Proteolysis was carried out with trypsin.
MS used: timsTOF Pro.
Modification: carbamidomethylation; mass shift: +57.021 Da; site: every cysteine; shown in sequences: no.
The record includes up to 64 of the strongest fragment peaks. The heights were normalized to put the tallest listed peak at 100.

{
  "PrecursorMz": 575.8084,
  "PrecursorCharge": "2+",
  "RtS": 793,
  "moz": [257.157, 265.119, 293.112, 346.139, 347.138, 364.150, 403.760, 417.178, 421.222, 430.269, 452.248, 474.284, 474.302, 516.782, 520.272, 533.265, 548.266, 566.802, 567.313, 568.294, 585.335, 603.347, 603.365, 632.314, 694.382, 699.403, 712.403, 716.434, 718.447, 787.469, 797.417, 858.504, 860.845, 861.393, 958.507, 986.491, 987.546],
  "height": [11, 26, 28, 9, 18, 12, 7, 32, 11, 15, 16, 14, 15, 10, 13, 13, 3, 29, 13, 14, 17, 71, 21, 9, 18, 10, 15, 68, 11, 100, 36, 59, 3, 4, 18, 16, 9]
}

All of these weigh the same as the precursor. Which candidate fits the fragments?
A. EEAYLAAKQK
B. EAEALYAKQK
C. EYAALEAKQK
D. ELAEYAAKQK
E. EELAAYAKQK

C, peptide EYAALEAKQK.

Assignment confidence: 0.99
Fragment annotation: y7 at 787.469; y5 at 603.347; y6 at 716.434; y8 at 858.504; b4-H2O at 417.178; p-H2O²⁺ at 566.802; b2 at 293.112; a2 at 265.119; y5-H2O at 585.335; b9-H2O at 986.491; y4 at 474.302; a5 at 520.272; b3 at 364.150; y6-NH3 at 699.403; b3-H2O at 346.139; b5 at 548.266